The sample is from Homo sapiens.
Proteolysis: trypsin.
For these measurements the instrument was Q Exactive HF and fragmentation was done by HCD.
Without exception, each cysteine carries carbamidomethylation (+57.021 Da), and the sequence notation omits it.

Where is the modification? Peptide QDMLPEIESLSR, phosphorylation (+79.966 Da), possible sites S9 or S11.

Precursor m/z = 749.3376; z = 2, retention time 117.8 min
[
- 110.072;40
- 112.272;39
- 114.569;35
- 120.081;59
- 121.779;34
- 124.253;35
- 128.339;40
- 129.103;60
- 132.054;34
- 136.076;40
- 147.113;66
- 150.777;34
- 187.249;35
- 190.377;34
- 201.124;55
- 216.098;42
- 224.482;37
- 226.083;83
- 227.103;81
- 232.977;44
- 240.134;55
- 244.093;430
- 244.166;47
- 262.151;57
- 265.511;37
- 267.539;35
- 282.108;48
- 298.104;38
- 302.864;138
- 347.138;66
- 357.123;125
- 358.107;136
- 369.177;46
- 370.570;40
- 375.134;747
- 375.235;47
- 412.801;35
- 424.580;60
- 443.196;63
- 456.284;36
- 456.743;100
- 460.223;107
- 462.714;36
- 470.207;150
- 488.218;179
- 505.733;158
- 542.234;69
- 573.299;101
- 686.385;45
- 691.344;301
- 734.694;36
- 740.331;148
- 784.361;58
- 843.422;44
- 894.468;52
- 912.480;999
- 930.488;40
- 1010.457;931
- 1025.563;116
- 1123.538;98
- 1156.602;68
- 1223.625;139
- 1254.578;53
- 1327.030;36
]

Modified at S9: QDMLPEIES[Phospho]LSR. Ion(s) y2+ at 262.151 and y3+ at 375.235: match for S9, no match for S11.

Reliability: almost certain
Annotation: 912.480 (y8-H3PO4+); 1010.457 (y8+); 375.134 (b3+); 244.093 (b2+); 488.218 (b4+); 505.733 (y8++); 470.207 (b4-H2O+); 740.331 (precursor-H2O++); 358.107 (b3-NH3+); 357.123 (b3-H2O+); 1025.563 (y9-H3PO4+); 460.223 (a4+); 573.299 (y5-H3PO4+); 456.743 (y8-H3PO4++); 1123.538 (y9+); 226.083 (b2-H2O+); 227.103 (PE internal); 542.234 (y4+); 1156.602 (y10-H3PO4+); 347.138 (a3+); 784.361 (y6+); 262.151 (y2+); 201.124 (LS internal); 1254.578 (y10+); 375.235 (y3+); 686.385 (y6-H3PO4+); 216.098 (a2+)